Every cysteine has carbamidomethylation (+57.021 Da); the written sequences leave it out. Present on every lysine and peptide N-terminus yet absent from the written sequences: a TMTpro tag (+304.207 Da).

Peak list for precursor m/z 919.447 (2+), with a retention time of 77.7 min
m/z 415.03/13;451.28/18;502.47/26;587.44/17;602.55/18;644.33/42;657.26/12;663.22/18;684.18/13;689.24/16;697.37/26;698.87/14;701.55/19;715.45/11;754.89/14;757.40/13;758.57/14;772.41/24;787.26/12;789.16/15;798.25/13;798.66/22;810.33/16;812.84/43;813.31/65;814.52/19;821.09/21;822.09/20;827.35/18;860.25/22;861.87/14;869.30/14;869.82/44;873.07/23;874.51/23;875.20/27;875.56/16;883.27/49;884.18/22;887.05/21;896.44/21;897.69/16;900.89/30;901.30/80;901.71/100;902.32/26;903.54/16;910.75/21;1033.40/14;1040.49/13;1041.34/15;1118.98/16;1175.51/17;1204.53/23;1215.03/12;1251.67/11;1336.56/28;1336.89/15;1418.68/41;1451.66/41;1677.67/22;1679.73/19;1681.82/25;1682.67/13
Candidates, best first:
1. DNEWAETADDVLR | 90%
Calculated monoisotopic mass: 1836.8815 Da; From protein: Aerobic glycerol-3-phosphate dehydrogenase (KY5_1464, A0A291Q4E6); Protein positions: 502-514; Species: Streptomyces formicae; Neutral mass: 1836.879 Da
Labelled peaks: y12 1418.68, b10 1451.66, b9 1336.56, y4 502.47, y7-NH3 772.41, b8-NH3 1204.53, parent-H2O++ 910.75, b3 663.22, y10 1175.51

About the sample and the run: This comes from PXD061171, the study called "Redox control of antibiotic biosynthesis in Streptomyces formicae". The origin of the sample is Streptomyces formicae. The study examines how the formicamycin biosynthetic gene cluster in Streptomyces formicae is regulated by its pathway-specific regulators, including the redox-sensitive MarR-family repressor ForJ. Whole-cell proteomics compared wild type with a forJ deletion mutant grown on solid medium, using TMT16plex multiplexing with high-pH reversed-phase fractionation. Recorded for this sample: material: whole-cell biomass; medium: SFM agar; time: 5 days growth. Digestion was done with trypsin. The instrument in this experiment was Orbitrap Eclipse; ions were fragmented by CID. MS2 resolution: low (0.5 m/z tolerance).